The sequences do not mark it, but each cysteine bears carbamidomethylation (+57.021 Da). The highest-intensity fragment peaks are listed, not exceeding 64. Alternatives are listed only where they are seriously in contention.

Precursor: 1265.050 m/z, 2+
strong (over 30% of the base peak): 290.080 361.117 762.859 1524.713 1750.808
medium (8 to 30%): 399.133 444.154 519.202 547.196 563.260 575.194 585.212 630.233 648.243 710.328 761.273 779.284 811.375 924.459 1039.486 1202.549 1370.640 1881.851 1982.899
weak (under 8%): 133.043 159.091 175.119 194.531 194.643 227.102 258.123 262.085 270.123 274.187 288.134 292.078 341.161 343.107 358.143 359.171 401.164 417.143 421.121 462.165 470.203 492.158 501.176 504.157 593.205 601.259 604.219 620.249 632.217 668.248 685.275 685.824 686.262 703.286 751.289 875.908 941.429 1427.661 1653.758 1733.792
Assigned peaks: y1 +R = 175.119 | y2 +V = 274.187 | y4 +CE = 563.260 | y5 +F = 710.328 | y6 +T = 811.375 | y7 +L = 924.459 | y8 +D = 1039.486 | y9 +Y = 1202.549 | y11 +PA = 1370.640 | y11 2+ = 685.824 | y12 +G = 1427.661 | y13 +P = 1524.713 | y13 2+ = 762.859 | y14 +E = 1653.758 | y15 +P = 1750.808 | y15 2+ = 875.908 | y16 +M = 1881.851 | y16 2+ = 941.429 | y17 +T = 1982.899 | b2 +CE = 290.080 | b3 +A = 361.117 | b4 +W = 547.196 | b5 +T = 648.243 | b6 +M = 779.284 | y15-NH3 = 1733.792 | b3-H2O = 343.107 | b5-H2O = 630.233 | b6-H2O = 761.273 | a1 = 133.043 | a2 = 262.085 | a4 = 519.202 | a5 = 620.249 | a6 = 751.289 | int. PE = 227.102 | int. AW = 258.123 | int. WT-H2O = 270.123 | int. WT = 288.134 | int. AWT-H2O = 341.161 | int. MPE = 358.143 | int. AWT = 359.171 | int. PGPAYD = 601.259 | immonium W = 159.091
Hits:
1. CEAWTMPEPGPAYDLTFCEVR - high
PTMs: only the fixed ones
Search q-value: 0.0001
Species: Homo sapiens
Observed mass: 2528.085 Da
Order not shown by the fragments: C1-E2, P11-A12, C18-E19

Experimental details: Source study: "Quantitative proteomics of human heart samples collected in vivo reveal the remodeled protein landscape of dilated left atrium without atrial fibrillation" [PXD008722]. Sample: Homo sapiens. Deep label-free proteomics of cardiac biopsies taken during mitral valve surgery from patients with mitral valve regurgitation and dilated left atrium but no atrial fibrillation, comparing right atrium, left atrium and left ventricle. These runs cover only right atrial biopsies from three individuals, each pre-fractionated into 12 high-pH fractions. Sample details: material: right atrium biopsy; clinical group: mitral valve regurgitation; fraction: 3. The peptides come from proteins digested with trypsin. Acquisition: HCD on Q Exactive.